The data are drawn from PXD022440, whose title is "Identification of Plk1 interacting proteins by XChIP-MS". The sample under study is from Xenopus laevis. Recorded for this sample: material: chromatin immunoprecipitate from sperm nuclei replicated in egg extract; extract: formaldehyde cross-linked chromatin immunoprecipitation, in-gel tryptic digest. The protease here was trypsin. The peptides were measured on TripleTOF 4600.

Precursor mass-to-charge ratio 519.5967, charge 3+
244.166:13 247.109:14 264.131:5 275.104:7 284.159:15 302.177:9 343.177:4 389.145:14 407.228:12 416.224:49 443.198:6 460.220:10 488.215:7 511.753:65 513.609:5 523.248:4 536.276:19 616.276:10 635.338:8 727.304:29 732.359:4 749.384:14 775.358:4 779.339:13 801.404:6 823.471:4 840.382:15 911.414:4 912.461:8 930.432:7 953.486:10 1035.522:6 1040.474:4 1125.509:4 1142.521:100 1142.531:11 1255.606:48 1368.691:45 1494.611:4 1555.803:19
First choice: TSILPDENRDPSGR
Reliability: fairly confident
Mods: none | Theoretical neutral mass: 1555.7590 Da | Intensity explained: 49% | Cleavages seen: 6 of 13
Marked peaks: 284.159 [b3-H2O]; 302.177 [b3]; 416.224 [y4]; 727.304 [int. PDENRD]; 801.404 [y7]; 930.432 [y8]; 1125.509 [y10-NH3]; 1142.521 [y10]; 1255.606 [y11]; 1368.691 [y12]